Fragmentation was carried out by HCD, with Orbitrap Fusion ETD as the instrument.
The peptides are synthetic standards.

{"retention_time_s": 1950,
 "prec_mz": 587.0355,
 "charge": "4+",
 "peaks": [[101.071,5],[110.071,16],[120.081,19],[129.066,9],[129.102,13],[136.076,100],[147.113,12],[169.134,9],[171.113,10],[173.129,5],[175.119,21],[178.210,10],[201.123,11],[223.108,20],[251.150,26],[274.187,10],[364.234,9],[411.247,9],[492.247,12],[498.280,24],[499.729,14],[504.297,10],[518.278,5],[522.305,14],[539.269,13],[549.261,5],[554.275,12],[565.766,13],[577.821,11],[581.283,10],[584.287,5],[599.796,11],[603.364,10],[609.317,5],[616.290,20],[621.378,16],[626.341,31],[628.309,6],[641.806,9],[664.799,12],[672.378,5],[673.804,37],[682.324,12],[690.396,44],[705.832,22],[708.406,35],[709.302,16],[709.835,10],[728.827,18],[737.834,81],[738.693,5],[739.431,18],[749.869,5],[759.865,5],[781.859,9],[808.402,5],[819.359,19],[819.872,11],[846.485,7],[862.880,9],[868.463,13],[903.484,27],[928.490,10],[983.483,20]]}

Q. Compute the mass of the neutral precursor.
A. With 1.00728 as the proton mass, (m/z − 1.00728) × 4 = 2344.113 Da.

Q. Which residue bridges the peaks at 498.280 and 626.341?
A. Peak-to-peak difference 128.061; matches glutamine (Q), residue mass 128.059.

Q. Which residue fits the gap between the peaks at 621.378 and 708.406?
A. The spacing comes out at 87.028. That corresponds to serine (S), residue mass 87.032.

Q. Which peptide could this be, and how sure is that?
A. LHLGTVSYGADTM(ox)DEIQSHVR
Reliability: 99%
Other candidates: none in contention

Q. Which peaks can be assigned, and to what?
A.
y1	175.12
y2	274.19
y3	411.25
y4	498.28
y5	626.34
y6	739.43
y7	868.46
y8	983.48
y8(2+)	492.25
y9(2+)	565.77
y10(2+)	616.29
y11(2+)	673.80
y13(2+)	737.83
y14(2+)	819.36
y15(2+)	862.88
b2	251.15
b3	364.23
b5	522.31
b6	621.38
b7	708.41
b9	928.49
y5-17	609.32
y10-64(2+)	584.29
y11-64(2+)	641.81
y11-18(2+)	664.80
y13-64(2+)	705.83
y13-18(2+)	728.83
b5-18	504.30
b6-18	603.36
b7-18	690.40
internal GA	129.07
internal LG	171.11
internal TV-28	173.13
internal TV	201.12
immonium Q	101.07
immonium H	110.07
immonium Y	136.08
y14(2+) isotope	819.87

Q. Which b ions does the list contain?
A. b2, b3, b5, b6, b7 and b9.

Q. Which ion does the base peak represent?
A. The signal at m/z 136.076 is annotated immonium Y: the immonium ion of tyrosine.